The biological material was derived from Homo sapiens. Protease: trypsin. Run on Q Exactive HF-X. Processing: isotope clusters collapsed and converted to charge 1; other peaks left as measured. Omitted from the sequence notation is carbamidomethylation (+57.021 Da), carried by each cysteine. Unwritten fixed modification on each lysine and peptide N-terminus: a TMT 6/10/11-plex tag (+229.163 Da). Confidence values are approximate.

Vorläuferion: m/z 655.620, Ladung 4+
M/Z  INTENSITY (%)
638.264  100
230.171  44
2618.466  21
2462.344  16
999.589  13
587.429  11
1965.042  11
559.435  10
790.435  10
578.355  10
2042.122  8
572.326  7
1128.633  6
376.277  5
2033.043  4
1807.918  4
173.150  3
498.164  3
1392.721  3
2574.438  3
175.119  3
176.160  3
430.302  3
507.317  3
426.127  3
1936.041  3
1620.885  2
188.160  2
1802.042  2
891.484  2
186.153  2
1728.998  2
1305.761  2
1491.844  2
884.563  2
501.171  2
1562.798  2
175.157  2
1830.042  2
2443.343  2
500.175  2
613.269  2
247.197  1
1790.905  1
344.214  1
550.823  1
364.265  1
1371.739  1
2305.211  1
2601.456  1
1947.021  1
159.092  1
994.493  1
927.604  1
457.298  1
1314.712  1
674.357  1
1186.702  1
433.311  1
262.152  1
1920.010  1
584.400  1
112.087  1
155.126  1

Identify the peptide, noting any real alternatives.
* KPAEDEWGKTPDAMK: 99%

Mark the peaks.
159.092: immonium W, 230.171: tag ion, 376.277: y1, 507.317: y2, 559.435: a1, 578.355: y3, 587.429: b1, 790.435: y5, 884.563: b4, 891.484: y6, 999.589: b5, 1128.633: b6, 1305.761: y8, 1314.712: b7, 1371.739: b8, 1491.844: y9, 1620.885: y10, 1728.998: b9, 1802.042: a10, 1830.042: b10, 2033.043: y14, 2042.122: b12

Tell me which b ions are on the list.
b1, b4, b5, b6, b7, b8, b9, b10 and b12.